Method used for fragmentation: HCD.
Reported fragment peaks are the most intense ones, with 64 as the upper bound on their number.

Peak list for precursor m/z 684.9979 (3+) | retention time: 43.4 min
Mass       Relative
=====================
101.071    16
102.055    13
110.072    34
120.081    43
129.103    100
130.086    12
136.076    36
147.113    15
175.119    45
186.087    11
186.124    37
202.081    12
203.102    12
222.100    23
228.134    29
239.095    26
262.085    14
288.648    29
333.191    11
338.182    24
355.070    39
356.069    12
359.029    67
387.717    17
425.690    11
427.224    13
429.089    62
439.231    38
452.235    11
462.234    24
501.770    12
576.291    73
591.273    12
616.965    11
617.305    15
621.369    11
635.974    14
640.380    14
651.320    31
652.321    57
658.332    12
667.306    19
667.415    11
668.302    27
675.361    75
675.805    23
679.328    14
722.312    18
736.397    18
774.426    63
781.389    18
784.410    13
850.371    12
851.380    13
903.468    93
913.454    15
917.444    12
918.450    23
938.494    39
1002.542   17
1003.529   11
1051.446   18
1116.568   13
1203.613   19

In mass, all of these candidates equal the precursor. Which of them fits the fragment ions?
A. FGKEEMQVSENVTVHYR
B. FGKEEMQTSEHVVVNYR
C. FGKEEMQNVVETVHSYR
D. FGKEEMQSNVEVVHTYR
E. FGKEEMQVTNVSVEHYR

Which one? D, FGKEEMQSNVEVVHTYR. b and y ions matched in the spectrum: 12 for A, 9 for B, 9 for C, 21 for D and 9 for E.

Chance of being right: 99%
Peaks accounted for:
903.468: y_7+
675.361: y_5+
576.291: y_4+
774.426: y_6+
175.119: y_1+
120.081: F immonium
439.231: y_3+
186.124: int. GK
136.076: Y immonium
110.072: H immonium
288.648: y_4++
462.234: b_4+
338.182: y_2+
1203.613: y_10+
722.312: b_6+
1051.446: b_9+
1002.542: y_8+
387.717: y_6++
101.071: Q immonium
617.305: y_15+++ isotope
679.328: precursor-NH3+++
635.974: y_16+++
102.055: E immonium
1116.568: y_9+
591.273: b_5+
202.081: int. SN
658.332: y_5-NH3+
850.371: b_7+
501.770: y_8++
452.235: y_7++
333.191: b_3+
425.690: b_7++
616.965: y_15+++